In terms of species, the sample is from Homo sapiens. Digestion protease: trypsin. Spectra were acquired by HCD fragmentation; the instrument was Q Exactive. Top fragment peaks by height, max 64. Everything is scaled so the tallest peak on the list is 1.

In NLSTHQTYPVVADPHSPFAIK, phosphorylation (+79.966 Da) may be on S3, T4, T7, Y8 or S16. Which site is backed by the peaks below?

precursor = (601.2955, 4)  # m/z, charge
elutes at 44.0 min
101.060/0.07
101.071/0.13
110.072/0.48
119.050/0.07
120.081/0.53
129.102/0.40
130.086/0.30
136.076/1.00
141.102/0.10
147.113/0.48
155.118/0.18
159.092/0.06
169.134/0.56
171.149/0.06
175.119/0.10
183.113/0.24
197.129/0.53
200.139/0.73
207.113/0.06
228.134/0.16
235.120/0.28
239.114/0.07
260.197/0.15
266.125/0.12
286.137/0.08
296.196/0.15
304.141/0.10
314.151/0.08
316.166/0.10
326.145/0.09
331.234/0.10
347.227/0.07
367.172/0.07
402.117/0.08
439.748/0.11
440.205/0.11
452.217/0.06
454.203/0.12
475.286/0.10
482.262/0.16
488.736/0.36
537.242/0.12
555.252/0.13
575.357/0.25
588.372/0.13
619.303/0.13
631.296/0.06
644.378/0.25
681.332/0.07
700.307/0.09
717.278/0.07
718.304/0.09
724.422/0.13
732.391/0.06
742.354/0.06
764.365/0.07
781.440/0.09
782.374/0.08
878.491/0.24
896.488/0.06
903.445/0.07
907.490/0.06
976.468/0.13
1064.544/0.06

The modified site is S16, giving NLSTHQTYPVVADPHS[Phospho]PFAIK. Agreement with y8++ at 488.736, y6+ at 742.354 and y8+ at 976.468 is found for S16 but not for Y8. The fragment evidence, y8++ at 488.736, b7+ at 782.374 and y8+ at 976.468, agrees with S16 but not with T7. What is seen for y8++ at 488.736, b7+ at 782.374 and y8+ at 976.468 fits S16 and does not fit T4.

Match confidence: confident
Marked peaks:
- y1+ +K, 147.113
- y2+ +I, 260.197
- y3+ +A, 331.234
- y5+ +PF, 575.357
- y6+ +S[Phospho], 742.354
- y8+ +PH, 976.468
- y8++, 488.736
- b2+ +NL, 228.134
- b6+, 681.332
- b7+ +T, 782.374
- y1-H2O+, 129.102
- y1-NH3+, 130.086
- y6-H3PO4+, 644.378
- y7-H3PO4+, 781.440
- y8-H3PO4+, 878.491
- y8-H3PO4++, 439.748
- y9-H2O++, 537.242
- y10-H3PO4+, 1064.544
- b7-H2O+, 764.365
- a2+, 200.139
- internal PV-CO, 169.134
- internal PV, 197.129
- internal PH, 235.120
- internal TH, 239.114
- internal HQ, 266.125
- internal VAD, 286.137
- internal PVV, 296.196
- internal PFA, 316.166
- internal STH, 326.145
- internal THQ, 367.172
- internal PHS[Phospho], 402.117
- internal STHQ, 454.203
- internal PVVAD, 482.262
- internal PHS[Phospho]PFA, 717.278
- immonium Q, 101.071
- immonium H, 110.072
- immonium F, 120.081
- immonium Y, 136.076